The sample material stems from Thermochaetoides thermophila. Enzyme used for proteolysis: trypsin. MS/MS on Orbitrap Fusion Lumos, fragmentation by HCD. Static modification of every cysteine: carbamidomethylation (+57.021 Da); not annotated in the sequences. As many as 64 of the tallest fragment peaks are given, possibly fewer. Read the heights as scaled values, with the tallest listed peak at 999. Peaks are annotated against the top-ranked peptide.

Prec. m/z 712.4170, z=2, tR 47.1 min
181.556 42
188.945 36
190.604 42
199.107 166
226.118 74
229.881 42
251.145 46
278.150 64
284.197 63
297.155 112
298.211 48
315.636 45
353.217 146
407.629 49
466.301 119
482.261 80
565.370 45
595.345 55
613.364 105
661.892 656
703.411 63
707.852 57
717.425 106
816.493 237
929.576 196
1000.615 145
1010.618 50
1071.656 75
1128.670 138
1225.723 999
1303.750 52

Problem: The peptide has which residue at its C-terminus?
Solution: Arginine (R).

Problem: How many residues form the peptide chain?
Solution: Residues: 14.

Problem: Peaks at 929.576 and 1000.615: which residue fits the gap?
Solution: Measured gap 71.039 versus residue mass 71.037: a match to alanine (A).

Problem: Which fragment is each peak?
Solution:
717.43 → y6
816.49 → y7 +V
929.58 → y8 +I
1000.62 → y9 +A
1071.66 → y10 +A
1128.67 → y11 +G
1225.72 → y12 +P
613.36 → y12 2+
661.89 → y13 2+ +P
199.11 → b2 +TP
278.15 → b3-H2O
703.41 → prec-H2O 2+
226.12 → PGA internal
284.20 → AIV internal
297.16 → PGAA internal

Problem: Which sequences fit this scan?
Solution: TPPGAAIVTTLLNR
Estimated probability: 0.99

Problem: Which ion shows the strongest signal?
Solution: The m/z 1225.723 peak is y12, meaning the last 12 residues (PGAAIVTTLLNR), charge 1+.